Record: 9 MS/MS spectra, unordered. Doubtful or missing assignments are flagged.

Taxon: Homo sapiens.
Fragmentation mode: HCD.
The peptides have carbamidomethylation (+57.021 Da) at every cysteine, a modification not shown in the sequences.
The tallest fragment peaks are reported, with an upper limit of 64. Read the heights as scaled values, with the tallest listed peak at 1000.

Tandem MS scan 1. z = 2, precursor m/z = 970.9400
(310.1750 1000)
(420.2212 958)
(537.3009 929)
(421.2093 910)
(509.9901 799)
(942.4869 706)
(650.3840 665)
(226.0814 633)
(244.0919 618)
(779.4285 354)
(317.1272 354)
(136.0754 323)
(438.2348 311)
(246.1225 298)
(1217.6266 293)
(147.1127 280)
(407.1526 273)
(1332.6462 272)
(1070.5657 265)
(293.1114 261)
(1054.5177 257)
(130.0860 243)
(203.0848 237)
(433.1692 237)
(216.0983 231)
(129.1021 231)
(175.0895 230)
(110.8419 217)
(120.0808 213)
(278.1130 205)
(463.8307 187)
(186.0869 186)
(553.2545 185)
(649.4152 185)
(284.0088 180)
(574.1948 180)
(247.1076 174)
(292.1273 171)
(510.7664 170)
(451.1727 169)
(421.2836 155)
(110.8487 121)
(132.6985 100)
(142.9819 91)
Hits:
1. MANEYN[Deamidated]FQYELVQYK (secure, 98%)
Modifications: deamidation on N6
Calculated monoisotopic mass: 1939.8662 Da
Measured neutral mass: 1939.865 Da
Peaks accounted for: {"310.18": "y2", "420.22": "y3-H2O", "537.30": "y4", "421.21": "y3-NH3", "942.49": "y7", "650.38": "y5", "226.08": "NE-H2O internal", "244.09": "NE internal", "779.43": "y6", "317.13": "b3", "136.08": "Y immonium", "438.23": "y3", "1217.63": "y9", "147.11": "y1", "407.15": "NEY internal", "1332.65": "y10", "293.11": "EY internal", "130.09": "y1-NH3", "203.08": "b2", "216.10": "NE-CO internal", "129.10": "y1-H2O", "175.09": "a2", "120.08": "F immonium", "186.09": "AN internal", "292.13": "QY internal"}

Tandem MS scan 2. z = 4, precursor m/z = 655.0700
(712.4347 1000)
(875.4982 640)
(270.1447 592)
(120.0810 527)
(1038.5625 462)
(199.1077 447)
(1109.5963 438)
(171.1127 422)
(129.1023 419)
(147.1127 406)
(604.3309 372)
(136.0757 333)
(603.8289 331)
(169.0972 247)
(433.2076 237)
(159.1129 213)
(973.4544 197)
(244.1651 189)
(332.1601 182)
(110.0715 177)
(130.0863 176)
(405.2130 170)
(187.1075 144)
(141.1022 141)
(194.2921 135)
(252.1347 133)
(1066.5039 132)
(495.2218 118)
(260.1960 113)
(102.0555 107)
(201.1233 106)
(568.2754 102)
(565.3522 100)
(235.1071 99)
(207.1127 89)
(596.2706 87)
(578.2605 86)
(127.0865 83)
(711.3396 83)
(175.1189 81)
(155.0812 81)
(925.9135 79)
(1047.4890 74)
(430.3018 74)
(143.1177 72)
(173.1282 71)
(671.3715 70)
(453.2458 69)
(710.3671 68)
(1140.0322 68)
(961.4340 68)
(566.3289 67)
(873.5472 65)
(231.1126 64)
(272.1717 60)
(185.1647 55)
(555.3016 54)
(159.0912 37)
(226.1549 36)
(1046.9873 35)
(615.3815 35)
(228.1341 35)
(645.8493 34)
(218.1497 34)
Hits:
1. WSSM[Oxidation]TPHSHSRTPAYYPNAGLIK (probable, 90%)
Modifications: oxidation on M4
Calculated monoisotopic mass: 2616.2543 Da
Measured neutral mass: 2616.251 Da
Peaks accounted for: {"712.43": "y7", "875.50": "y8", "270.14": "TPA internal", "1038.56": "y9", "1109.60": "y10", "129.10": "y1-H2O", "147.11": "y1", "604.33": "y11(2+) M+1", "136.08": "Y immonium", "603.83": "y11(2+)", "433.21": "TPAY internal", "332.16": "PAY internal", "110.07": "H immonium", "130.09": "y1-NH3", "252.13": "TPA-H2O internal", "495.22": "PAYY internal", "260.20": "y2", "430.30": "y4", "453.25": "PNAGL internal", "566.33": "PNAGLI internal", "555.30": "y10(2+)", "159.09": "W immonium", "615.38": "y6"}

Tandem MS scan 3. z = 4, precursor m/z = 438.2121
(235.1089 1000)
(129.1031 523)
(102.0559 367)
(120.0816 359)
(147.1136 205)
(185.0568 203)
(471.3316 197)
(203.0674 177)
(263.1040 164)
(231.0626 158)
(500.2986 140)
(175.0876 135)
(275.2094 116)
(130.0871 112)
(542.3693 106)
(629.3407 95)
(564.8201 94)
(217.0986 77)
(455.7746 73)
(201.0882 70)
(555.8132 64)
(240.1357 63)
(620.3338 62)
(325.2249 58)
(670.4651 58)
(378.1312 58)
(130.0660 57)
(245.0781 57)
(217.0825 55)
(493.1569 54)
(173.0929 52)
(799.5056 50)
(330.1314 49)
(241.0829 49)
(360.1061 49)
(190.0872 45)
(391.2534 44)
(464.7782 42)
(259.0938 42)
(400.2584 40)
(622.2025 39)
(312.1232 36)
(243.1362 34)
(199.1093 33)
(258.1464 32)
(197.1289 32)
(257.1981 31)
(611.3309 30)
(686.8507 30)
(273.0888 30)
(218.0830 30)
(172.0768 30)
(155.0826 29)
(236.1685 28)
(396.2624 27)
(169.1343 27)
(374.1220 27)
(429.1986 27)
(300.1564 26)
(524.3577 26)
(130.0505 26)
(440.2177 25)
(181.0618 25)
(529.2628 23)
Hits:
1. DFDDEEAEEKAPVKK (secure, 99%)
Modifications: none
Calculated monoisotopic mass: 1748.8105 Da
Measured neutral mass: 1748.819 Da
Peaks accounted for: {"235.11": "a2", "129.10": "y1-H2O", "102.06": "E immonium", "120.08": "F immonium", "147.11": "y1", "471.33": "y4", "203.07": "DD-CO internal", "263.10": "b2", "231.06": "DD internal", "500.30": "y9(2+)", "275.21": "y2", "130.09": "y1-NH3", "542.37": "y5", "629.34": "y11(2+)", "564.82": "y10(2+)", "455.77": "y8-H2O(2+)", "201.09": "EA internal", "555.81": "y10-H2O(2+)", "240.14": "EK-H2O internal", "620.33": "y11-H2O(2+)", "325.22": "PVK internal", "670.47": "y6", "378.13": "b3", "245.08": "DE internal", "217.08": "DE-CO internal", "493.16": "b4", "173.09": "EA-CO internal", "799.51": "y7", "330.13": "EEA internal", "241.08": "EE-H2O internal", "360.11": "DDE internal", "391.25": "y7-H2O(2+)", "464.78": "y8(2+)", "259.09": "EE internal", "400.26": "y7(2+)", "622.20": "b5", "312.12": "EEA-H2O internal", "258.15": "EK internal", "197.13": "PV internal", "257.20": "y2-H2O", "686.85": "y12(2+)", "236.17": "y4(2+)", "396.26": "KAPV internal", "169.13": "PV-CO internal", "374.12": "DEE internal"}

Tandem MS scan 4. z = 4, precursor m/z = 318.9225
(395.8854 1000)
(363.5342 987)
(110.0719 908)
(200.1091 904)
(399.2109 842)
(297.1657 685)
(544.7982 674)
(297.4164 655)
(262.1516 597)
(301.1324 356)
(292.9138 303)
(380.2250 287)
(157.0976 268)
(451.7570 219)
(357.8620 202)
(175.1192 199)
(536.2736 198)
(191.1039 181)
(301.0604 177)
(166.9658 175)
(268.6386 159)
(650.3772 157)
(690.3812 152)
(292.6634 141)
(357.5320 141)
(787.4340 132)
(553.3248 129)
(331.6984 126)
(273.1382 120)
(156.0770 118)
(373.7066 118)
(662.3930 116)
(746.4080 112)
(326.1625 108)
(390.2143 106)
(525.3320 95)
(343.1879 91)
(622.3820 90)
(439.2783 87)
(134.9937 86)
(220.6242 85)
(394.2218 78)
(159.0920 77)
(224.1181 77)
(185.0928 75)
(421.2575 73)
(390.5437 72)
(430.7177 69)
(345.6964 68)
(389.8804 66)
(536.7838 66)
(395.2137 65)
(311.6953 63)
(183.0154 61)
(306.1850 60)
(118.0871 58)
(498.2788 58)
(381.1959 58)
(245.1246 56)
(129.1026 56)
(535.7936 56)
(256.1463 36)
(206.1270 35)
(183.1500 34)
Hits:
1. SPWRPLHHSR (secure, 99%)
Modifications: none
Calculated monoisotopic mass: 1271.6636 Da
Measured neutral mass: 1271.661 Da
Peaks accounted for: {"395.89": "y9(3+)", "363.53": "y8(3+)", "110.07": "H immonium", "200.11": "y3(2+)", "399.21": "y3", "297.17": "y9(4+)", "544.80": "y8(2+)", "297.42": "y9(4+) M+1", "262.15": "y2", "157.10": "a2", "451.76": "y7(2+)", "175.12": "y1", "536.27": "y4", "191.10": "y3-H2O(2+)", "268.64": "y4(2+)", "650.38": "PWRPL internal", "787.43": "PWRPLH internal", "553.32": "WRPL internal", "373.71": "y6(2+)", "746.41": "y6", "343.19": "WR internal", "159.09": "W immonium", "185.09": "b2", "381.20": "y3-H2O", "245.12": "y2-NH3", "535.79": "y8-H2O(2+)"}

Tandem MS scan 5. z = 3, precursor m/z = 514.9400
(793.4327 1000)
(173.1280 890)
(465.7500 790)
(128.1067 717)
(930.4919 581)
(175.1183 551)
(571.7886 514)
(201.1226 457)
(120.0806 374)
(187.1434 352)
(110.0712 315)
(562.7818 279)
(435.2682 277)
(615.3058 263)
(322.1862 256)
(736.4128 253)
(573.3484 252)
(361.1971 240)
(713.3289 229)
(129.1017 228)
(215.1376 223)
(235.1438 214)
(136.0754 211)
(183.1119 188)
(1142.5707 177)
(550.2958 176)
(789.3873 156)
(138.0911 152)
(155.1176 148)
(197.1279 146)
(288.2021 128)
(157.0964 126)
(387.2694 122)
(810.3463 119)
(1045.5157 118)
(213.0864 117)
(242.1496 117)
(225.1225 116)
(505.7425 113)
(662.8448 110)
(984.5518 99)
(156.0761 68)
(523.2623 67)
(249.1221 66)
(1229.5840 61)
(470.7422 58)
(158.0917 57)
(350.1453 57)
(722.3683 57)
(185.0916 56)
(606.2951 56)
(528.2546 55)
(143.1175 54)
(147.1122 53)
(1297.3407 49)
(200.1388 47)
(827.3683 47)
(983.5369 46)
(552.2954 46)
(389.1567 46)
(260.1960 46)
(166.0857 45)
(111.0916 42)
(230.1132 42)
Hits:
1. VTLSPDHGYWVLR (secure, 99%)
Modifications: none
Calculated monoisotopic mass: 1541.7991 Da
Measured neutral mass: 1541.798 Da
Peaks accounted for: {"793.43": "y6", "173.13": "a2", "465.75": "y7(2+)", "930.49": "y7", "175.12": "y1", "571.79": "y9(2+)", "201.12": "b2", "187.14": "TL-CO internal", "110.07": "H immonium", "562.78": "y9-H2O(2+)", "615.31": "y10(2+)", "736.41": "y5", "573.35": "y4", "215.14": "TL internal", "136.08": "Y immonium", "183.11": "b2-H2O", "1142.57": "y9", "789.39": "b8-H2O", "197.13": "TL-H2O internal", "288.20": "y2", "157.10": "SP-CO internal", "387.27": "y3", "1045.52": "y8", "213.09": "PD internal", "662.84": "y11-H2O(2+)", "523.26": "y8(2+)", "158.09": "y1-NH3", "350.15": "PDH internal", "722.37": "y12(2+)", "185.09": "SP internal", "606.30": "y10-H2O(2+)"}

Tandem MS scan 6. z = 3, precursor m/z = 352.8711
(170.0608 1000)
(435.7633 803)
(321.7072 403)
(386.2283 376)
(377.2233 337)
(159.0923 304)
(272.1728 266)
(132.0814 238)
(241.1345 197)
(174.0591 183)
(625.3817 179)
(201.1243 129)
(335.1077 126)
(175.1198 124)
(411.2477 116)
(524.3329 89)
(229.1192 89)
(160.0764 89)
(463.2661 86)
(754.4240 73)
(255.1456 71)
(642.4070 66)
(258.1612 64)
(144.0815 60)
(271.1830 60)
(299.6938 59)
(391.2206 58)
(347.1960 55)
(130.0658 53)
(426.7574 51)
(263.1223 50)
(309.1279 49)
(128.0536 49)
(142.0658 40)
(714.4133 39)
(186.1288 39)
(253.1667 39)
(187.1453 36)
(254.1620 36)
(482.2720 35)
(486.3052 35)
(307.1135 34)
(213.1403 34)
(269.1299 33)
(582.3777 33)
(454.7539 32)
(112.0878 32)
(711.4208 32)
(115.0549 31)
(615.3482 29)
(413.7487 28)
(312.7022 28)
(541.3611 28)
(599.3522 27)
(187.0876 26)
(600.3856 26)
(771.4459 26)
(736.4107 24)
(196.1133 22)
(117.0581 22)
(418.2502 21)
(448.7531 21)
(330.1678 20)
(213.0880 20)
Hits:
1. WVETLRPR (secure, 99%)
Modifications: none
Calculated monoisotopic mass: 1055.5876 Da
Measured neutral mass: 1055.591 Da
Peaks accounted for: {"435.76": "y7(2+)", "321.71": "y5(2+)", "386.23": "y6(2+)", "377.22": "y6-H2O(2+)", "159.09": "W immonium", "272.17": "y2", "625.38": "y5-NH3", "201.12": "VE-CO internal", "175.12": "y1", "411.25": "y3-NH3", "524.33": "y4-NH3", "229.12": "VE internal", "754.42": "y6-NH3", "255.15": "y2-NH3", "642.41": "y5", "258.16": "a2", "271.18": "y4(2+)", "347.20": "p-NH3(3+)", "426.76": "y7-H2O(2+)", "254.16": "y2-H2O", "112.09": "R-NH3 immonium", "312.70": "y5-H2O(2+)", "541.36": "y4", "771.45": "y6", "330.17": "VET internal"}

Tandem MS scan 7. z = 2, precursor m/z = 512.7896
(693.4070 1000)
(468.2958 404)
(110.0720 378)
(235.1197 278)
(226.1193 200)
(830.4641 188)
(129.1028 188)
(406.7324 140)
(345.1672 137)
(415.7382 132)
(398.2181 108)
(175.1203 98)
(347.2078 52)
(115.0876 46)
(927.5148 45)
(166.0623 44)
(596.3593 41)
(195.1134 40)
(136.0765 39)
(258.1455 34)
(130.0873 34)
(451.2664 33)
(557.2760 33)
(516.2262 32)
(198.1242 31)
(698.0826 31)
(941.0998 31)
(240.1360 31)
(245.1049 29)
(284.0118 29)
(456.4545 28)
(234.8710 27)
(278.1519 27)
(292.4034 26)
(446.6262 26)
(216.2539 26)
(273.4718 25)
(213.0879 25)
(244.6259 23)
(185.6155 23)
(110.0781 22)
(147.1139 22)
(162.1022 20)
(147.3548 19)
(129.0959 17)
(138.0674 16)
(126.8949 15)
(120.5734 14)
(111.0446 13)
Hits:
1. HGHPKALHK (outside chance, 35%)
Measured neutral mass: 1023.565 Da
Peaks accounted for: {"468.30": "y4", "110.07": "H immonium", "129.10": "y1-H2O", "130.09": "y1-NH3", "451.27": "y4-NH3", "147.11": "y1"}

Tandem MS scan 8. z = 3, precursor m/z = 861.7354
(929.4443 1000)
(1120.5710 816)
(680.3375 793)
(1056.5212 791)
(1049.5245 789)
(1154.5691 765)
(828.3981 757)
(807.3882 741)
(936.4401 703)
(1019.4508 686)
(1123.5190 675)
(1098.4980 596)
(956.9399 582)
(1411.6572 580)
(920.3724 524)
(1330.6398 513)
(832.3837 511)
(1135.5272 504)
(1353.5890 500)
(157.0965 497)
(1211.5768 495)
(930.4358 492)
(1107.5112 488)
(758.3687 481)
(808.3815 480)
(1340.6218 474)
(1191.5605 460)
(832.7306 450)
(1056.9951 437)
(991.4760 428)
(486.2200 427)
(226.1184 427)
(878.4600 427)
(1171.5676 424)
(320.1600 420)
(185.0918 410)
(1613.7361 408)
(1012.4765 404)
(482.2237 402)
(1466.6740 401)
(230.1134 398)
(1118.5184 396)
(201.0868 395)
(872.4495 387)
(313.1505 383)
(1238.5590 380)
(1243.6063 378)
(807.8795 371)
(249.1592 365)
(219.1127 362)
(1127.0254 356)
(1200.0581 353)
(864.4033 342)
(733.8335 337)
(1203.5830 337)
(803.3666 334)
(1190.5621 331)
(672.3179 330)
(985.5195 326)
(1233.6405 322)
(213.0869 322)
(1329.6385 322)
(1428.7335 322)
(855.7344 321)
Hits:
1. SPQGTAQGELFLDDGHTFNYQTR at M+1 (probable, 85%)
Modifications: none
Calculated monoisotopic mass: 2581.1833 Da
Measured neutral mass: 2582.184 Da (M+1 peak)
Peaks accounted for: {"929.44": "y7", "828.40": "y6", "1123.52": "y9", "1098.50": "y19-NH3(2+)", "956.94": "y16(2+)", "1135.53": "y20(2+)", "1353.59": "y11", "157.10": "a2", "185.09": "b2", "1613.74": "y13", "1012.48": "y17-NH3(2+)", "1466.67": "y12", "230.11": "GTA internal", "313.15": "b3", "1238.56": "y10", "1127.03": "y20-NH3(2+)", "733.83": "y12(2+)", "1190.56": "y21-H2O(2+)", "855.73": "p-NH3(3+)"}

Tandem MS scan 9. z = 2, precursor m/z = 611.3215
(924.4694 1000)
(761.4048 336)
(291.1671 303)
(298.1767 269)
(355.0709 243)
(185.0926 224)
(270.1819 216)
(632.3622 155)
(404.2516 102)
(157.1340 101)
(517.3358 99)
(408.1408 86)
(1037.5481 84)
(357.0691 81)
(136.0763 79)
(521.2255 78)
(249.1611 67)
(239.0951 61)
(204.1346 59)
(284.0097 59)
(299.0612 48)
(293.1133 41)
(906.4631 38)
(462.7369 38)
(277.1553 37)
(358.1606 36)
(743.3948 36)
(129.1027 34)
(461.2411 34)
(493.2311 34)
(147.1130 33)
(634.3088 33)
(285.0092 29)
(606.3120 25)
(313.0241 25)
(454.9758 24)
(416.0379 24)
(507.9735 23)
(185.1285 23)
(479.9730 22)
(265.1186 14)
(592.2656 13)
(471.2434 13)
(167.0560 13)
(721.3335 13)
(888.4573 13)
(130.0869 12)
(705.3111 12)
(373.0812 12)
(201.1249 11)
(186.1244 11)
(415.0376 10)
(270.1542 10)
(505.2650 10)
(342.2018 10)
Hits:
1. [Acetyl]-AAIYEDLLSGK (secure, 99%)
Modifications: acetylation on the N-terminus
Calculated monoisotopic mass: 1220.6289 Da
Measured neutral mass: 1220.628 Da
Peaks accounted for: {"924.47": "y8", "761.40": "y7", "291.17": "y3", "298.18": "b3", "185.09": "b2", "270.18": "a3", "632.36": "y6", "404.25": "y4", "157.13": "AI-CO internal", "517.34": "y5", "408.14": "YED internal", "1037.55": "y9", "136.08": "Y immonium", "521.23": "IYED internal", "249.16": "IY-CO internal", "204.13": "y2", "293.11": "YE internal", "906.46": "y8-H2O", "462.74": "y8(2+)", "277.16": "IY internal", "358.16": "EDL internal", "743.39": "y7-H2O", "129.10": "y1-H2O", "461.24": "b4", "147.11": "y1", "185.13": "AI internal", "265.12": "YE-CO internal", "471.24": "EDLL internal", "130.09": "y1-NH3", "705.31": "b6", "201.12": "LS internal", "186.12": "y2-H2O", "342.20": "DLL internal"}